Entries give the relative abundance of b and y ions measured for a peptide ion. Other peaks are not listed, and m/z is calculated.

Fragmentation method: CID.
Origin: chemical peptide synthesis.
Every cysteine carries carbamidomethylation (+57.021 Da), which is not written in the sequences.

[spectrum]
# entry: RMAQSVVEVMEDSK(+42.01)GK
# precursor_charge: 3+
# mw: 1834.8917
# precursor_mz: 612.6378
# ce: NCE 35
Product m/z | relative abundance | annotation
204.13 | 110 | y2
231.14 | 10 | y4^2+
244.13 | 10 | b4^2+
287.64 | 10 | b5^2+
288.15 | 10 | b2
337.18 | 40 | b6^2+
353.17 | 50 | y6^2+
359.19 | 30 | b3
374.24 | 160 | y3
386.71 | 140 | b7^2+
418.69 | 150 | y7^2+
451.23 | 310 | b8^2+
461.27 | 200 | y4
468.23 | 180 | y8^2+
487.24 | 100 | b4
500.77 | 1000 | b9^2+
532.75 | 100 | y9^2+
566.29 | 400 | b10^2+
574.28 | 70 | b5
576.30 | 480 | y5
582.28 | 160 | y10^2+
630.81 | 180 | b11^2+
631.82 | 130 | y11^2+
673.35 | 180 | b6
675.33 | 40 | y12^2+
688.32 | 290 | b12^2+
705.34 | 680 | y6
731.84 | 340 | b13^2+
739.36 | 20 | y13^2+
772.41 | 170 | b7
774.88 | 10 | y14^2+
816.89 | 340 | b14^2+
836.38 | 650 | y7
840.40 | 20 | y15^2+
845.40 | 260 | b15^2+
901.46 | 300 | b8
935.45 | 130 | y8
1000.52 | 250 | b9
1064.49 | 80 | y9
1131.56 | 20 | b10
1163.56 | 30 | y10

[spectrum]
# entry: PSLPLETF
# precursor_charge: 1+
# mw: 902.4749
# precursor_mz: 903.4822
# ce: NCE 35
Product m/z | relative abundance | annotation
395.23 | 10 | b4
396.18 | 30 | y3
508.31 | 30 | b5
606.31 | 1000 | y5
637.36 | 260 | b6
719.40 | 150 | y6
738.40 | 370 | b7

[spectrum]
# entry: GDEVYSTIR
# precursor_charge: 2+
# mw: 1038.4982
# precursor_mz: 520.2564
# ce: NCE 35
Product m/z | relative abundance | annotation
173.06 | 40 | b2
175.12 | 60 | y1
288.20 | 50 | y2
302.10 | 130 | b3
320.18 | 10 | y5^2+
369.71 | 90 | y6^2+
389.25 | 80 | y3
401.17 | 330 | b4
434.23 | 80 | y7^2+
476.28 | 310 | y4
491.75 | 30 | y8^2+
564.23 | 170 | b5
639.35 | 1000 | y5
651.26 | 60 | b6
738.41 | 160 | y6
752.31 | 90 | b7
865.39 | 40 | b8
867.46 | 50 | y7

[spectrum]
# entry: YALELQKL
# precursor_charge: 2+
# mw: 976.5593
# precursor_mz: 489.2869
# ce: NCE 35
Product m/z | relative abundance | annotation
235.11 | 360 | b2
260.20 | 140 | y2
348.19 | 80 | b3
372.24 | 100 | y6^2+
388.26 | 90 | y3
423.74 | 1000 | b7^2+
477.23 | 140 | b4
501.34 | 180 | y4
590.32 | 80 | b5
630.38 | 260 | y5
718.38 | 230 | b6
743.47 | 680 | y6
814.50 | 70 | y7
846.47 | 250 | b7

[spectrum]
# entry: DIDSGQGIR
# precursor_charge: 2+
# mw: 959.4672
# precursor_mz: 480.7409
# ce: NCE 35
Product m/z | relative abundance | annotation
175.12 | 80 | y1
229.12 | 300 | b2
288.20 | 30 | y2
344.15 | 120 | b3
345.22 | 120 | y3
366.69 | 50 | y7^2+
423.23 | 50 | y8^2+
431.18 | 80 | b4
473.28 | 40 | y4
530.30 | 130 | y5
616.26 | 60 | b6
617.34 | 210 | y6
673.28 | 20 | b7
732.36 | 1000 | y7
786.36 | 90 | b8

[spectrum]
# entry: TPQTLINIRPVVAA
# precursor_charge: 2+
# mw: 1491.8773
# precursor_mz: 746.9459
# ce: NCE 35
Product m/z | relative abundance | annotation
260.16 | 20 | y3
327.17 | 40 | b3
359.23 | 20 | y4
420.26 | 20 | y8^2+
428.21 | 40 | b4
456.28 | 170 | y5
476.80 | 20 | y9^2+
519.31 | 80 | b9^2+
533.34 | 20 | y10^2+
541.30 | 120 | b5
567.84 | 60 | b10^2+
583.87 | 80 | y11^2+
612.38 | 410 | y6
617.37 | 240 | b11^2+
647.90 | 220 | y12^2+
654.38 | 270 | b6
666.90 | 590 | b12^2+
696.42 | 280 | y13^2+
702.42 | 1000 | b13^2+
725.47 | 630 | y7
768.43 | 80 | b7
839.51 | 330 | y8
881.51 | 210 | b8
952.59 | 450 | y9
1037.61 | 300 | b9
1065.68 | 160 | y10
1134.66 | 40 | b10
1166.73 | 100 | y11
1233.73 | 50 | b11
1294.78 | 20 | y12
1332.80 | 20 | b12

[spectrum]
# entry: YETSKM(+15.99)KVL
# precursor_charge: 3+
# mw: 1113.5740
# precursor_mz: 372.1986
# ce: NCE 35
Product m/z | relative abundance | annotation
132.10 | 20 | y1
231.17 | 20 | y2
293.11 | 180 | b2
317.70 | 10 | y5^2+
394.16 | 10 | b3
411.74 | 1000 | y7^2+
476.26 | 280 | y8^2+
492.25 | 90 | b8^2+
506.30 | 30 | y4

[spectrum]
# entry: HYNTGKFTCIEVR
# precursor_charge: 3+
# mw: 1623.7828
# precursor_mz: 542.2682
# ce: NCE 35
Product m/z | relative abundance | annotation
175.12 | 125 | y1
258.61 | 73 | b4^2+
274.19 | 583 | y2
287.12 | 21 | b5^2+
301.13 | 406 | b2
338.68 | 31 | y5^2+
351.17 | 10 | b6^2+
389.20 | 104 | y6^2+
403.23 | 177 | y3
424.71 | 188 | b7^2+
462.73 | 156 | y7^2+
475.23 | 135 | b8^2+
516.22 | 83 | b4
516.31 | 302 | y4
526.78 | 125 | y8^2+
555.25 | 115 | b9^2+
573.24 | 188 | b5
605.82 | 167 | y10^2+
611.79 | 94 | b10^2+
662.84 | 969 | y11^2+
676.34 | 792 | y5
701.34 | 302 | b6
725.84 | 42 | b12^2+
744.37 | 1000 | y12^2+
777.39 | 521 | y6
848.40 | 10 | b7
924.46 | 333 | y7
949.45 | 10 | b8
1052.56 | 21 | y8
1109.58 | 21 | y9

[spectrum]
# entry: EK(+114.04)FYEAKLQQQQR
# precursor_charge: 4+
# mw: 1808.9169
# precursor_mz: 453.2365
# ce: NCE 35
Product m/z | relative abundance | annotation
175.12 | 10 | y1
280.15 | 20 | y4^2+
303.18 | 120 | y2
310.18 | 10 | y7^3+
333.86 | 20 | y8^3+
341.66 | 30 | b4^2+
372.19 | 30 | b2
376.88 | 40 | y9^3+
400.72 | 10 | y6^2+
406.18 | 80 | b5^2+
417.88 | 40 | b9^3+
431.24 | 420 | y3
441.70 | 60 | b6^2+
460.57 | 30 | b10^3+
464.77 | 90 | y7^2+
480.25 | 90 | y11^3+
500.29 | 860 | y8^2+
503.26 | 60 | b11^3+
519.26 | 30 | b3
545.94 | 20 | b12^3+
559.29 | 30 | y4
562.29 | 10 | b8^2+
564.81 | 1000 | y9^2+
626.32 | 50 | b9^2+
646.34 | 130 | y10^2+
682.32 | 30 | b4
690.35 | 20 | b10^2+
719.88 | 10 | y11^2+

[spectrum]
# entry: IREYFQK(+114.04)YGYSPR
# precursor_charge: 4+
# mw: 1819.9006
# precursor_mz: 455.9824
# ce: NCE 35
Product m/z | relative abundance | annotation
136.59 | 80 | y2^2+
175.12 | 40 | y1
180.11 | 80 | y3^2+
261.64 | 120 | y4^2+
270.19 | 60 | b2
272.17 | 490 | y2
281.65 | 100 | b4^2+
290.15 | 50 | y5^2+
355.19 | 520 | b5^2+
359.20 | 800 | y3
360.53 | 320 | b7^3+
371.68 | 280 | y6^2+
399.24 | 150 | b3
414.88 | 460 | b8^3+
419.22 | 490 | b6^2+
420.54 | 140 | y9^3+
433.89 | 300 | b9^3+
474.90 | 20 | y10^3+
488.24 | 450 | b10^3+
492.75 | 700 | y7^2+
517.91 | 460 | y11^3+
522.27 | 240 | y4
540.29 | 330 | b7^2+
556.78 | 1000 | y8^2+
562.30 | 370 | b4
569.95 | 170 | y12^3+
579.29 | 360 | y5
621.82 | 170 | b8^2+
630.31 | 150 | y9^2+
650.33 | 430 | b9^2+
709.37 | 170 | b5
731.86 | 140 | b10^2+
742.35 | 50 | y6
775.38 | 50 | b11^2+
837.43 | 80 | b6
854.42 | 10 | y12^2+

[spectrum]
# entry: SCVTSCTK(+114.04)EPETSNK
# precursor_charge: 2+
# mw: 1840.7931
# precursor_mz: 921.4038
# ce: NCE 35
Product m/z | relative abundance | annotation
347.14 | 30 | b3
348.19 | 40 | y3
448.19 | 50 | b4
449.24 | 170 | y4
535.22 | 20 | b5
578.28 | 10 | y5
675.33 | 1000 | y6
695.25 | 20 | b6
697.81 | 50 | y11^2+
748.34 | 170 | y12^2+
791.33 | 10 | b13^2+
796.30 | 30 | b7
797.87 | 110 | y13^2+
804.37 | 320 | y7
848.35 | 20 | b14^2+
877.89 | 30 | y14^2+
1038.43 | 160 | b8
1046.51 | 140 | y8
1147.56 | 180 | y9
1167.48 | 530 | b9
1264.53 | 10 | b10
1307.59 | 130 | y10
1393.57 | 100 | b11
1394.62 | 250 | y11
1494.62 | 70 | b12
1495.67 | 160 | y12
1581.65 | 20 | b13
1594.74 | 30 | y13
1695.69 | 20 | b14

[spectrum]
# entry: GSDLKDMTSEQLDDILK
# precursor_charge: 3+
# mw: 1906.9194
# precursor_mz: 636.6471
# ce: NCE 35
Product m/z | relative abundance | annotation
260.20 | 130 | y2
358.71 | 20 | y6^2+
373.28 | 130 | y3
374.17 | 30 | b7^2+
422.74 | 160 | y7^2+
424.69 | 40 | b8^2+
468.21 | 50 | b9^2+
487.26 | 110 | y8^2+
488.31 | 160 | y4
501.27 | 110 | b5
530.78 | 200 | y9^2+
532.73 | 350 | b10^2+
581.30 | 120 | y10^2+
596.76 | 760 | b11^2+
603.33 | 1000 | y5
616.29 | 110 | b6
646.82 | 20 | y11^2+
653.30 | 540 | b12^2+
704.34 | 70 | y12^2+
710.82 | 170 | b13^2+
716.42 | 940 | y6
747.33 | 160 | b7
768.33 | 300 | b14^2+
824.93 | 400 | y14^2+
844.48 | 660 | y7
848.38 | 320 | b8
881.41 | 910 | b16^2+
882.44 | 690 | y15^2+
935.41 | 180 | b9
973.52 | 100 | y8
1060.55 | 70 | y9
1064.46 | 150 | b10
1192.52 | 40 | b11

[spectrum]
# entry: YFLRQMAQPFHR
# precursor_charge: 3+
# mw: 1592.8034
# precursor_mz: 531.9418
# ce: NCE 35
Product m/z | relative abundance | annotation
175.12 | 30 | y1
278.65 | 200 | y4^2+
311.14 | 100 | b2
312.18 | 40 | y2
342.68 | 20 | y5^2+
354.70 | 20 | b5^2+
378.20 | 30 | y6^2+
420.22 | 20 | b6^2+
424.22 | 30 | b3
443.72 | 40 | y7^2+
455.73 | 110 | b7^2+
459.25 | 80 | y3
507.75 | 40 | y8^2+
519.76 | 320 | b8^2+
556.30 | 1000 | y4
568.29 | 10 | b9^2+
580.32 | 40 | b4
585.80 | 90 | y9^2+
641.82 | 20 | b10^2+
642.34 | 540 | y10^2+
684.36 | 190 | y5
708.38 | 40 | b5
710.35 | 70 | b11^2+
715.88 | 70 | y11^2+
755.39 | 40 | y6
839.42 | 50 | b6
910.46 | 110 | b7
1038.52 | 100 | b8

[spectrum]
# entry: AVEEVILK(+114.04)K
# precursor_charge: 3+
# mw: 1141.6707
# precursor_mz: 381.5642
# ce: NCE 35
Product m/z | relative abundance | annotation
147.11 | 20 | y1
171.11 | 240 | b2
251.67 | 70 | y3^2+
300.16 | 20 | b3
308.21 | 70 | y4^2+
357.75 | 90 | y5^2+
389.25 | 100 | y2
422.27 | 50 | y6^2+
429.20 | 40 | b4
486.79 | 1000 | y7^2+
502.33 | 300 | y3
528.27 | 150 | b5
536.32 | 50 | y8^2+
615.42 | 60 | y4
641.35 | 50 | b6
714.49 | 30 | y5